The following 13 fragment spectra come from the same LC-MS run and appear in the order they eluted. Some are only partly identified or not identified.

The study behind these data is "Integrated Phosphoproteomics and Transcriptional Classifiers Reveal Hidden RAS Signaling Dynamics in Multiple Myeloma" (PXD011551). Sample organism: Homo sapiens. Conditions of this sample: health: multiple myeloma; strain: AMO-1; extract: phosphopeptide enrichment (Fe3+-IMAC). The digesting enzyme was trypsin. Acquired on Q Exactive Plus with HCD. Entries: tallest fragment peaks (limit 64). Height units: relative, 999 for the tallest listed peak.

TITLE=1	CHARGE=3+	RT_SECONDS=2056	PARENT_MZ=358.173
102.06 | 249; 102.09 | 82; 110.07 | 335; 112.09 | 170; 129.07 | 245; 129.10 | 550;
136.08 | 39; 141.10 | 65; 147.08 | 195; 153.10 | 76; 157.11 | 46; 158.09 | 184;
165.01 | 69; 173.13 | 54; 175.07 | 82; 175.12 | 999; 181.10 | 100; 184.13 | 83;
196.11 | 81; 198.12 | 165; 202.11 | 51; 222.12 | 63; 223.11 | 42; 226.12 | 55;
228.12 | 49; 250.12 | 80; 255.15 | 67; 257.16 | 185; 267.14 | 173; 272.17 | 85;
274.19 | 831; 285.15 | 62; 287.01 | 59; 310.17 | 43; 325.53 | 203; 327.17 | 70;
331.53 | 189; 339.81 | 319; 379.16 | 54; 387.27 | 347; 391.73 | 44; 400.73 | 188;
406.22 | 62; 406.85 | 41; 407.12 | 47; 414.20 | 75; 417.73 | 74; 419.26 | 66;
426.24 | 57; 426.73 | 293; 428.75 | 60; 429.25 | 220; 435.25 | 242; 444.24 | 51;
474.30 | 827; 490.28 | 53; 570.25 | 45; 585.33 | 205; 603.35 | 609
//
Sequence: SSS[Phospho]KESLVR - probable, 95%
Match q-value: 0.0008
Order not fixed by the main ion series: S3-K4
Assignments: 175.12 = y(1), 274.19 = y(2), 387.27 = y(3), 474.30 = y(4), 603.35 = y(5), 175.07 = b(2), 157.11 = y(1)-H2O, 158.09 = y(1)-NH3, 257.16 = y(2)-NH3, 585.33 = y(5)-H2O, 400.73 = y(7)-H3PO4^2+, 444.24 = y(8)-H3PO4^2+, 147.08 = a(2), 102.06 = immonium E, 112.09 = immonium R-NH3

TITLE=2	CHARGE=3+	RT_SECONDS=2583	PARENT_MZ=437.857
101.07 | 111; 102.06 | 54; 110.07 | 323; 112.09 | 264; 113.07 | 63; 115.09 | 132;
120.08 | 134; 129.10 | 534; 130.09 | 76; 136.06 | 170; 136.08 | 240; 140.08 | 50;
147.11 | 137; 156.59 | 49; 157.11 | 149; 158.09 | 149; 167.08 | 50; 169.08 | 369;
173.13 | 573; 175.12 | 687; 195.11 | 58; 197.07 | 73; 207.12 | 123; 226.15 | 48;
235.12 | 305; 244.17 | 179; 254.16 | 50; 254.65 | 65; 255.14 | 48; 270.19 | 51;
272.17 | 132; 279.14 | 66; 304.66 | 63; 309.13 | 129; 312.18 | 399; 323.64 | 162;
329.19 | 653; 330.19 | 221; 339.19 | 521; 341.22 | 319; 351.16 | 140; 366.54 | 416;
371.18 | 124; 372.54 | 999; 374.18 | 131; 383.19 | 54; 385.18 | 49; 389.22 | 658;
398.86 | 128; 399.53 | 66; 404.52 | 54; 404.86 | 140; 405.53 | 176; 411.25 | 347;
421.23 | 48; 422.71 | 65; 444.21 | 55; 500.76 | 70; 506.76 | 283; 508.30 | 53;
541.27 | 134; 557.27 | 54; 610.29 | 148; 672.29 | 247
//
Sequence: LRAS[Phospho]ES[Phospho]PVHR - probable, 95%
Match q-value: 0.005
Order not fixed by the main ion series: L1-R2, A3-S6
Assignments: 175.12 = y(1), 312.18 = y(2), 156.59 = y(2)^2+, 411.25 = y(3), 508.30 = y(4), 254.65 = y(4)^2+, 270.19 = b(2), 157.11 = y(1)-H2O, 158.09 = y(1)-NH3, 102.06 = immonium E, 110.07 = immonium H, 112.09 = immonium R-NH3

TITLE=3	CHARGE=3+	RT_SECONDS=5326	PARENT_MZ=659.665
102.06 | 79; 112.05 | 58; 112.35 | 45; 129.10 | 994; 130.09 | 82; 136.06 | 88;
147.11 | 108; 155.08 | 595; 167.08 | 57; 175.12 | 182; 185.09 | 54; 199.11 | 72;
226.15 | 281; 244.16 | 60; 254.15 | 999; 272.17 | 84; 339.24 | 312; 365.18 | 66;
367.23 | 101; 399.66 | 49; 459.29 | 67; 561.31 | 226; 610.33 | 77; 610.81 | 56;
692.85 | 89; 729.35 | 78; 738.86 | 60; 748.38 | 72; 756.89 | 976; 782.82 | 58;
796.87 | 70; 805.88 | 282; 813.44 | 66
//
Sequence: PGVIPSESNGLSRGS[Phospho]PSKK - uncertain, 45% or PGVIPSESNGLS[Phospho]RGSPSKK - outside chance, 15% or PGVIPS[Phospho]ESNGLSRGSPSKK - outside chance, 15% or PGVIPSES[Phospho]NGLSRGSPSKK - outside chance, 10% or anything else - outside chance, 15%
The site of the modification is ambiguous.
Assignments for the leading candidate: 147.11 = y(1), 459.29 = y(4), 805.88 = y(15)^2+, 155.08 = b(2), 254.15 = b(3), 367.23 = b(4), 129.10 = y(1)-H2O, 130.09 = y(1)-NH3, 756.89 = y(15)-H3PO4^2+, 796.87 = y(15)-H2O^2+, 813.44 = y(16)-H3PO4^2+, 226.15 = a(3), 339.24 = a(4), 167.08 = int PS-H2O, 185.09 = int PS, 102.06 = immonium E

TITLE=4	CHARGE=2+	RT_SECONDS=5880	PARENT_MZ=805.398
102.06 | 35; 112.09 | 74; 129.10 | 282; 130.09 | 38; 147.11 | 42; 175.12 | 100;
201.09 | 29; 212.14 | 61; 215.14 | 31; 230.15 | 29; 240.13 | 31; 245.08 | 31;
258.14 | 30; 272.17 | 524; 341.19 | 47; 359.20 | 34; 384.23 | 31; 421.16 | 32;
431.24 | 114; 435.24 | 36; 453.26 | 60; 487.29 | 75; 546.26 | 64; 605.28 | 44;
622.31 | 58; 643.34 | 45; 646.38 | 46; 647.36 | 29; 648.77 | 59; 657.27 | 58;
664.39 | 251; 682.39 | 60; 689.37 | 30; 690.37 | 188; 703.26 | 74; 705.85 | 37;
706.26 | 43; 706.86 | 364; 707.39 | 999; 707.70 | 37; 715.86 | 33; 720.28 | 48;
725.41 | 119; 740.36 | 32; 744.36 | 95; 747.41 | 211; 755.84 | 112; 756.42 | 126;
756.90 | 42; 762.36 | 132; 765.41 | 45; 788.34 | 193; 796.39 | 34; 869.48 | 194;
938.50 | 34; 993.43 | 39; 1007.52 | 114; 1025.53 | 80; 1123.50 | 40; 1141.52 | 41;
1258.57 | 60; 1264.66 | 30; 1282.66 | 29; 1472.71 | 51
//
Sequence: KTSAVSS[Phospho]PLLDQQR - favoured, 75% or KTSAVS[Phospho]SPLLDQQR - outside chance, 25%
The site of the modification is ambiguous.
Assignments for the leading candidate: 175.12 = y(1), 431.24 = y(3), 546.26 = y(4), 869.48 = y(7), 435.24 = y(7)^2+, 230.15 = b(2), 487.29 = b(5), 938.50 = y(8)-H3PO4, 1025.53 = y(9)-H3PO4, 212.14 = b(2)-H2O, 643.34 = b(7)-H3PO4, 796.39 = prec-H2O^2+, 112.09 = immonium R-NH3

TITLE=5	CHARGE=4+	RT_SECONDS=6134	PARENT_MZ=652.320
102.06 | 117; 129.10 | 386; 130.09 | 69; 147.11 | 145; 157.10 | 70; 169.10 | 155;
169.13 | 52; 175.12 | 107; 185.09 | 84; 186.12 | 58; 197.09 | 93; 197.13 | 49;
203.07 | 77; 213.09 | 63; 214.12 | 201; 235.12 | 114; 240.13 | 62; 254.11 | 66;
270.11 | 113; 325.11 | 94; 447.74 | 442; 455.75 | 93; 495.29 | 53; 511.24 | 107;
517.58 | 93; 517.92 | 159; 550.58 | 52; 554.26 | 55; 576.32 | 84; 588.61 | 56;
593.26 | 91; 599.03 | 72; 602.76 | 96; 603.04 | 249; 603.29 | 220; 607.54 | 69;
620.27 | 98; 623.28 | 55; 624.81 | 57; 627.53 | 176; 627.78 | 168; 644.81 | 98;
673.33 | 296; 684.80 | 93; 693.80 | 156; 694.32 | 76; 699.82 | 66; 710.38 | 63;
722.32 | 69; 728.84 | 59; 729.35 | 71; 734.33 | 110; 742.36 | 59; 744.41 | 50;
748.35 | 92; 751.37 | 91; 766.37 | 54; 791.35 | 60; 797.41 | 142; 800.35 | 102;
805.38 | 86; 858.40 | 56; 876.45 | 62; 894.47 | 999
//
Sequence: VNPHKVS[Phospho]PASSVDSNIPSSQGYKK - favoured, 65% or VNPHKVSPAS[Phospho]SVDSNIPSSQGYKK - outside chance, 10% or VNPHKVSPASS[Phospho]VDSNIPSSQGYKK - outside chance, 10% or anything else - outside chance, 15%
The site of the modification is ambiguous.
Assignments for the leading candidate: 147.11 = y(1), 495.29 = y(4), 710.38 = y(6), 797.41 = y(7), 894.47 = y(8), 447.74 = y(8)^2+, 214.12 = b(2), 576.32 = b(5), 699.82 = b(13)^2+, 800.35 = b(15)^2+, 129.10 = y(1)-H2O, 130.09 = y(1)-NH3, 876.45 = y(8)-H2O, 197.09 = b(2)-NH3, 744.41 = b(7)-H3PO4, 734.33 = b(14)-H2O^2+, 751.37 = b(15)-H3PO4^2+, 791.35 = b(15)-H2O^2+, 186.12 = a(2), 620.27 = int PSSQGY

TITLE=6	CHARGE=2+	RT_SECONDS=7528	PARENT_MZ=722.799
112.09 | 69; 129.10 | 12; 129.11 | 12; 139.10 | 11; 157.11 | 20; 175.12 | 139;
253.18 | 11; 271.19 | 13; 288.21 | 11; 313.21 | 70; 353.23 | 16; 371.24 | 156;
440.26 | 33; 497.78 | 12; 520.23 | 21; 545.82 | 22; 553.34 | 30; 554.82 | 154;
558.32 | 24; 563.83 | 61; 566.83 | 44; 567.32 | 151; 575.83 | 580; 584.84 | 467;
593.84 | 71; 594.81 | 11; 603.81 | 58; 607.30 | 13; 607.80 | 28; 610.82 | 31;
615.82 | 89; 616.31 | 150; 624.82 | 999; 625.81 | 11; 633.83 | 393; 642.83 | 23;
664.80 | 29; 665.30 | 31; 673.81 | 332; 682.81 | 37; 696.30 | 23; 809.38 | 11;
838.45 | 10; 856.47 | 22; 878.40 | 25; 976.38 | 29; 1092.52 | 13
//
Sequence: DMGSRDSASS[Phospho]VPR - probable, 85% or anything else - outside chance, 15%
Order not fixed by the main ion series: M2-S7, A8-S10, V11-P12
Assignments: 175.12 = y(1), 371.24 = y(3), 696.30 = y(6), 665.30 = y(12)^2+, 157.11 = y(1)-H2O, 353.23 = y(3)-H2O, 440.26 = y(4)-H3PO4, 520.23 = y(4)-H2O, 976.38 = b(10)-H3PO4, 673.81 = prec-H3PO4^2+, 112.09 = immonium R-NH3, 129.11 = immonium R

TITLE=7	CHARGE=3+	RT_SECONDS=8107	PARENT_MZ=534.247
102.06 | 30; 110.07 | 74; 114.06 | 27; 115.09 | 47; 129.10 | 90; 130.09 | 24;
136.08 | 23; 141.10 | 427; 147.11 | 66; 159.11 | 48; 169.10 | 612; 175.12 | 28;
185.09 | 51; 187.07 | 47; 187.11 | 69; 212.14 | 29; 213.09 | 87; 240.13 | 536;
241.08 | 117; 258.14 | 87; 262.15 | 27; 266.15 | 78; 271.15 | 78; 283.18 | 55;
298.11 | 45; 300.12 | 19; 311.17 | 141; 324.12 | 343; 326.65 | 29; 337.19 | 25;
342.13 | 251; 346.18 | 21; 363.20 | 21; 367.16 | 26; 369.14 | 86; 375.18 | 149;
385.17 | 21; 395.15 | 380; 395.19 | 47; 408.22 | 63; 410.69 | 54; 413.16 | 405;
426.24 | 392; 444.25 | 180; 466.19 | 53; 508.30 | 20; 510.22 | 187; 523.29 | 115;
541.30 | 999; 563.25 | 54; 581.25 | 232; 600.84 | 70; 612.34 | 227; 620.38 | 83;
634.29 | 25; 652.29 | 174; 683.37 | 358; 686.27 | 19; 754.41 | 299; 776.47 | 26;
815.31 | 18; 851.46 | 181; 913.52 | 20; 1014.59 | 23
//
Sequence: [Acetyl]-SET[Phospho]APAAPAAAPPAEK - uncertain, 55% or [Acetyl]-S[Phospho]ETAPAAPAAAPPAEK - uncertain, 40%
The site of the modification is ambiguous.
Assignments for the leading candidate: 147.11 = y(1), 444.25 = y(4), 541.30 = y(5), 271.15 = y(5)^2+, 612.34 = y(6), 683.37 = y(7), 754.41 = y(8), 851.46 = y(9), 426.24 = y(9)^2+, 129.10 = y(1)-H2O, 130.09 = y(1)-NH3, 258.14 = y(2)-H2O, 523.29 = y(5)-H2O, 241.08 = b(2)-H2O, 342.13 = b(3)-H3PO4, 413.16 = b(4)-H3PO4, 510.22 = b(5)-H3PO4, 581.25 = b(6)-H3PO4, 652.29 = b(7)-H3PO4, 102.06 = a(1), 141.10 = int AP-CO, 169.10 = int AP, 240.13 = int APA, 266.15 = int APP, 311.17 = int APAA, 337.19 = int PAAP, 395.19 = int PPAE, 408.22 = int PAAPA

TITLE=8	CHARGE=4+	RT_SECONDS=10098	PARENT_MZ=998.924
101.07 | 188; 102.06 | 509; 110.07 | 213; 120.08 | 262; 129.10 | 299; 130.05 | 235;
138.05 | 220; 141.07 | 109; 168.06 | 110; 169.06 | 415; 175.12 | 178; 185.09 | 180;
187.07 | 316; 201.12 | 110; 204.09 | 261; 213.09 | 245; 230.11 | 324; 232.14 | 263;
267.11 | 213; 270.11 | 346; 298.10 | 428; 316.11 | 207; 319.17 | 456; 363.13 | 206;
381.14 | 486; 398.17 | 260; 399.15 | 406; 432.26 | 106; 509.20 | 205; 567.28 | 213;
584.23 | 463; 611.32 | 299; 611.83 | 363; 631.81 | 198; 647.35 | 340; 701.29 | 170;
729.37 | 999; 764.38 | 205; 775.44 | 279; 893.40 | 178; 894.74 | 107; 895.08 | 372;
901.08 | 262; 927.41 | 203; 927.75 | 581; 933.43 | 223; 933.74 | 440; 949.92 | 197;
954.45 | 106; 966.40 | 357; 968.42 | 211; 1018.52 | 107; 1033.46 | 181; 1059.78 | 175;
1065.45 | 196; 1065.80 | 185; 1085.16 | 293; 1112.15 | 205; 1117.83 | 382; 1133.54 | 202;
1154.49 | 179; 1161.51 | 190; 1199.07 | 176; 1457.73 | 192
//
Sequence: EGETQGVAFEHESPADFQNS[Phospho]QS[Phospho]PVQDQDKSQLSGR - favoured, 65% or EGETQGVAFEHES[Phospho]PADFQNSQS[Phospho]PVQDQDKSQLSGR - outside chance, 15% or EGETQGVAFEHES[Phospho]PADFQNS[Phospho]QSPVQDQDKSQLSGR - outside chance, 5% or anything else - outside chance, 15%
The site of the modification is ambiguous.
Assignments for the leading candidate: 175.12 = y(1), 232.14 = y(2), 319.17 = y(3), 432.26 = y(4), 647.35 = y(6), 775.44 = y(7), 1018.52 = y(9), 1133.54 = y(10), 567.28 = y(10)^2+, 1457.73 = y(13), 729.37 = y(13)^2+, 187.07 = b(2), 316.11 = b(3), 701.29 = b(13)^2+, 968.42 = y(17)-H3PO4^2+, 169.06 = b(2)-H2O, 298.10 = b(3)-H2O, 399.15 = b(4)-H2O, 584.23 = b(6)-H2O, 102.06 = a(1), 185.09 = int SP, 201.12 = int LS, 230.11 = int TQ, 267.11 = int EH, 101.07 = immonium Q, 110.07 = immonium H, 120.08 = immonium F

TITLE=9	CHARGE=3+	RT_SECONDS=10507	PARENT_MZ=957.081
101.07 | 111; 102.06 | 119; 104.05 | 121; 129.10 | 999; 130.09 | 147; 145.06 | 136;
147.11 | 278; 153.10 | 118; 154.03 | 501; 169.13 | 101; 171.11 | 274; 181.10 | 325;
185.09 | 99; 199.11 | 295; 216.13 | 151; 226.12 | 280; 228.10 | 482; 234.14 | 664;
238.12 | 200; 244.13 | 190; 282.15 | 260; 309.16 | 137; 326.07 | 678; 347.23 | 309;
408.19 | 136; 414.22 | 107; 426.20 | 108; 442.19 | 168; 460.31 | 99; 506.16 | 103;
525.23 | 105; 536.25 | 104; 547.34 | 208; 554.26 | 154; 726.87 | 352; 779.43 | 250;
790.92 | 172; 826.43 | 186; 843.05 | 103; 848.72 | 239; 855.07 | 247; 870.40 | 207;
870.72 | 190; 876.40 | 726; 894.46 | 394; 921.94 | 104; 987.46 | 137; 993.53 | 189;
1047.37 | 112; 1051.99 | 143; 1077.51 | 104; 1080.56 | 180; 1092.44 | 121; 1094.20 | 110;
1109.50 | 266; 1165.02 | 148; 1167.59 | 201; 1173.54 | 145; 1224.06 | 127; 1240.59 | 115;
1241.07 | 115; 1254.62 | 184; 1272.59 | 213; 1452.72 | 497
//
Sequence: SGT[Phospho]PTQDEMM[Oxidation]DKPTSSSVDTMSLLSK - favoured, 80% or SGT[Phospho]PTQDEM[Oxidation]MDKPTSSSVDTMSLLSK - outside chance, 15% or S[Phospho]GTPTQDEMM[Oxidation]DKPTSSSVDTMSLLSK - outside chance, 5%
The site of the modification is ambiguous.
Assignments for the leading candidate: 147.11 = y(1), 234.14 = y(2), 347.23 = y(3), 460.31 = y(4), 547.34 = y(5), 779.43 = y(7), 894.46 = y(8), 993.53 = y(9), 1080.56 = y(10), 1167.59 = y(11), 1254.62 = y(12), 1452.72 = y(14), 726.87 = y(14)^2+, 790.92 = y(15)^2+, 921.94 = y(17)^2+, 987.46 = y(18)^2+, 1051.99 = y(19)^2+, 1109.50 = y(20)^2+, 1173.54 = y(21)^2+, 1224.06 = y(22)^2+, 1272.59 = y(23)^2+, 848.72 = y(23)^3+, 145.06 = b(2), 326.07 = b(3), 129.10 = y(1)-H2O, 130.09 = y(1)-NH3, 216.13 = y(2)-H2O, 1165.02 = y(21)-NH3^2+, 228.10 = b(3)-H3PO4, 426.20 = b(5)-H3PO4, 506.16 = b(5)-H2O, 554.26 = b(6)-H3PO4, 171.11 = int PT-CO, 181.10 = int PT-H2O, 199.11 = int PT, 244.13 = int DK, 101.07 = immonium Q, 102.06 = immonium E, 104.05 = immonium M

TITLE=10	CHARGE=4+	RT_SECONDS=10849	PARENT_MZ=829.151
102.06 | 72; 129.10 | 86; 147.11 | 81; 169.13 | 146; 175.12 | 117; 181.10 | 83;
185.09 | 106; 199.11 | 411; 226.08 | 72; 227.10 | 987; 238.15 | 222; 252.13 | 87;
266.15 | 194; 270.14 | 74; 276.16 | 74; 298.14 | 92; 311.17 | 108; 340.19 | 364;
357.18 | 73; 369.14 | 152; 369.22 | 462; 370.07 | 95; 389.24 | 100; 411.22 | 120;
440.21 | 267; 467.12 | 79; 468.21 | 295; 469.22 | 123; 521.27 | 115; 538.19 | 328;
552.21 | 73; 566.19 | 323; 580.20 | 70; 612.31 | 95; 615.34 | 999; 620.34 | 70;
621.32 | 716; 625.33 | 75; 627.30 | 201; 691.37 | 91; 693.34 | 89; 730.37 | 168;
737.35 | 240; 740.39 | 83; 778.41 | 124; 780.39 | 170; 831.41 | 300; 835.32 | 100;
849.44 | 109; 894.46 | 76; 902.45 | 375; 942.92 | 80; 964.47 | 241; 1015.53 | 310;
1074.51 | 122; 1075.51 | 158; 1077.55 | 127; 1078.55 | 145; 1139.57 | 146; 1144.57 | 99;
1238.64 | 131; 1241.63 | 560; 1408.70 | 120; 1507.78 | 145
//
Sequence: SDS[Phospho]PVPTAPTSGGPKPSTASAVPELATDPELEK - favoured, 70% or S[Phospho]DSPVPTAPTSGGPKPSTASAVPELATDPELEK - outside chance, 20%
The site of the modification is ambiguous.
Assignments for the leading candidate: 147.11 = y(1), 276.16 = y(2), 389.24 = y(3), 615.34 = y(5), 730.37 = y(6), 831.41 = y(7), 902.45 = y(8), 1015.53 = y(9), 1144.57 = y(10), 1241.63 = y(11), 621.32 = y(11)^2+, 370.07 = b(3), 467.12 = b(4), 566.19 = b(5), 835.32 = b(8), 129.10 = y(1)-H2O, 612.31 = y(11)-H2O^2+, 369.14 = b(4)-H3PO4, 468.21 = b(5)-H3PO4, 737.35 = b(8)-H3PO4, 942.92 = b(20)-H2O^2+, 538.19 = a(5), 181.10 = int PT-H2O, 185.09 = int PS, 199.11 = int PT, 227.10 = int PE, 252.13 = int PTA-H2O, 270.14 = int PTA, 340.19 = int PEL, 357.18 = int APTS, 411.22 = int PELA, 627.30 = int PELATD, 102.06 = immonium E

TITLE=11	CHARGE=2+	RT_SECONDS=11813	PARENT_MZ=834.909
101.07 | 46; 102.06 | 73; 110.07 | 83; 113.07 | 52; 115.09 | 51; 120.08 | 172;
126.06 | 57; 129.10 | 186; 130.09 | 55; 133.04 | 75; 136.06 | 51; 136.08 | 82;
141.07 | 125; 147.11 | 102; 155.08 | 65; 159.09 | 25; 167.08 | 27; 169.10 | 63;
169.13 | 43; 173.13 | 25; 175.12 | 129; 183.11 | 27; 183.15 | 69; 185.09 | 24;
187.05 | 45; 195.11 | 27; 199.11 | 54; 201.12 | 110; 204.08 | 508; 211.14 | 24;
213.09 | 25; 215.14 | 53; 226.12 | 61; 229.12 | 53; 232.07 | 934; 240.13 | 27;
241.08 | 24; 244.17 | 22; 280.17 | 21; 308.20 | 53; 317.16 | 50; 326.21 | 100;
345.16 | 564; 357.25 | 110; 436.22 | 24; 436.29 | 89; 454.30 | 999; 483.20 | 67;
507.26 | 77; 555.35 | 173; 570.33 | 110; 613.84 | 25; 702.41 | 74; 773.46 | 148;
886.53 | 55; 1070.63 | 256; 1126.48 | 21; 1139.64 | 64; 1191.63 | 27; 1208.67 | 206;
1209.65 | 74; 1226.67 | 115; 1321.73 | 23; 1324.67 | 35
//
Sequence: C[Carbamidomethyl]ALSS[Phospho]PSLAFTPPIK - secure, 98%
Order not fixed by the main ion series: C1-A2, S4-S5, P6-S7, A9-F10, P13-I14
Assignments: 147.11 = y(1), 357.25 = y(3), 454.30 = y(4), 555.35 = y(5), 773.46 = y(7), 886.53 = y(8), 1070.63 = y(10), 1324.67 = y(12), 232.07 = b(2), 345.16 = b(3), 129.10 = y(1)-H2O, 130.09 = y(1)-NH3, 436.29 = y(4)-H2O, 1139.64 = y(11)-H3PO4, 570.33 = y(11)-H3PO4^2+, 1226.67 = y(12)-H3PO4, 613.84 = y(12)-H3PO4^2+, 133.04 = a(1), 204.08 = a(2), 317.16 = a(3), 167.08 = int PS-H2O, 173.13 = int LS-CO, 183.11 = int LS-H2O, 183.15 = int PI-CO, 185.09 = int PS, 195.11 = int PP, 199.11 = int TP, 201.12 = int LS, 211.14 = int PI, 308.20 = int PPI, 120.08 = immonium F

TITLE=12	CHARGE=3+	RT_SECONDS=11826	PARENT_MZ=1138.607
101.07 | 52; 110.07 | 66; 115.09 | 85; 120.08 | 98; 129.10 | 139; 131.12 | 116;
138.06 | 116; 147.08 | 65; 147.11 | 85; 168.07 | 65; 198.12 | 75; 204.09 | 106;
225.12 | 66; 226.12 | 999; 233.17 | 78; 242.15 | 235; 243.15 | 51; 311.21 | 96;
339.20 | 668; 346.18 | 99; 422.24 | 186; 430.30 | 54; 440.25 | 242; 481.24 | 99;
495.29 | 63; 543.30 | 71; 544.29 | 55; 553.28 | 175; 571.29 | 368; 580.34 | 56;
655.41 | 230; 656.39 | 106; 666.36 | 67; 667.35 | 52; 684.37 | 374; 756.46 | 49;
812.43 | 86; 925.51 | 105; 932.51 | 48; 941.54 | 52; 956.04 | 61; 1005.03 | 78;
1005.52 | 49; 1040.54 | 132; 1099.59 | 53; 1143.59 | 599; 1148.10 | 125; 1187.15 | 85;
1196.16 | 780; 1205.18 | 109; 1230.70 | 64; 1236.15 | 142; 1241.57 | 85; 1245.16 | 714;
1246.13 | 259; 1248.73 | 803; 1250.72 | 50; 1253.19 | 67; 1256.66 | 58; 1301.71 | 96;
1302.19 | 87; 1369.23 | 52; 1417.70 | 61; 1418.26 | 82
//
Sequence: LQPQITMIPPSAQPPRTQT[Phospho]PPLGQTPQLGLK - favoured, 75% or LQPQITMIPPSAQPPRT[Phospho]QTPPLGQTPQLGLK - outside chance, 10%
The site of the modification is ambiguous.
Assignments for the leading candidate: 147.11 = y(1), 430.30 = y(4), 655.41 = y(6), 756.46 = y(7), 941.54 = y(9), 1248.73 = y(12), 1005.03 = y(18)^2+, 1148.10 = y(21)^2+, 1245.16 = y(23)^2+, 1301.71 = y(24)^2+, 242.15 = b(2), 339.20 = b(3), 580.34 = b(5), 812.43 = b(7), 925.51 = b(8), 129.10 = y(1)-H2O, 1230.70 = y(12)-H2O, 956.04 = y(18)-H3PO4^2+, 1196.16 = y(23)-H3PO4^2+, 1236.15 = y(23)-H2O^2+, 225.12 = b(2)-NH3, 1256.66 = b(23)-H2O^2+, 311.21 = a(3), 198.12 = int QP-CO, 226.12 = int QP, 346.18 = int ITM, 440.25 = int PQIT, 481.24 = int PPSAQ, 571.29 = int PQITM, 684.37 = int PQITMI, 101.07 = immonium Q

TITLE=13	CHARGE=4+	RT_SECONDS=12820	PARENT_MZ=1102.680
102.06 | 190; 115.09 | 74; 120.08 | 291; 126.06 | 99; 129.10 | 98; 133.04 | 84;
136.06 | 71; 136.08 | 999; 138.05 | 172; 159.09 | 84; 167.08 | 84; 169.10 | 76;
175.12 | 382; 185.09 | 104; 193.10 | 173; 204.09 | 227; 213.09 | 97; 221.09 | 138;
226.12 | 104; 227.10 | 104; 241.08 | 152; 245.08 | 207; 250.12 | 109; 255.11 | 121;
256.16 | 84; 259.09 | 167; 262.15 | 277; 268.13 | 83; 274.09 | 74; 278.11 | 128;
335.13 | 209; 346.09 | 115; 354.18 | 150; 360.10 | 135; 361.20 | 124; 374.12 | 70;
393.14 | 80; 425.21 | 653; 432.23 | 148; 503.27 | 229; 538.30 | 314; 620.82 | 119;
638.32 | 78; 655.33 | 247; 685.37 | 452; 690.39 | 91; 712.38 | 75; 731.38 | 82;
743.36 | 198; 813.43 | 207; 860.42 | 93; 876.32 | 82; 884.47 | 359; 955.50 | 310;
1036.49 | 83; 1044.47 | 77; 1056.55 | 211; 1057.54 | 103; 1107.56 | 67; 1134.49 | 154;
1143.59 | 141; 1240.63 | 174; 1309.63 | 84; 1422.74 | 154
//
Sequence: GYNYDEDFEDDDLYGQS[Phospho]VEDDYC[Carbamidomethyl]IS[Phospho]PSTAAQFIYSR - uncertain, 55% or GYNYDEDFEDDDLYGQSVEDDY[Phospho]C[Carbamidomethyl]IS[Phospho]PSTAAQFIYSR - outside chance, 10% or GYNY[Phospho]DEDFEDDDLYGQSVEDDYC[Carbamidomethyl]IS[Phospho]PSTAAQFIYSR - outside chance, 10% or GYNYDEDFEDDDLY[Phospho]GQSVEDDYC[Carbamidomethyl]IS[Phospho]PSTAAQFIYSR - outside chance, 10%
The site of the modification is ambiguous.
Assignments for the leading candidate: 175.12 = y(1), 262.15 = y(2), 425.21 = y(3), 538.30 = y(4), 685.37 = y(5), 813.43 = y(6), 884.47 = y(7), 955.50 = y(8), 1056.55 = y(9), 1143.59 = y(10), 1240.63 = y(11), 620.82 = y(11)^2+, 221.09 = b(2), 335.13 = b(3), 655.33 = y(12)-H3PO4^2+, 1422.74 = y(13)-H3PO4, 193.10 = a(2), 167.08 = int PS-H2O, 185.09 = int PS, 245.08 = int DE, 250.12 = int YN-CO, 278.11 = int YN, 346.09 = int DDD, 360.10 = int DED, 393.14 = int NYD, 102.06 = immonium E, 120.08 = immonium F, 133.04 = immonium C(cam), 136.08 = immonium Y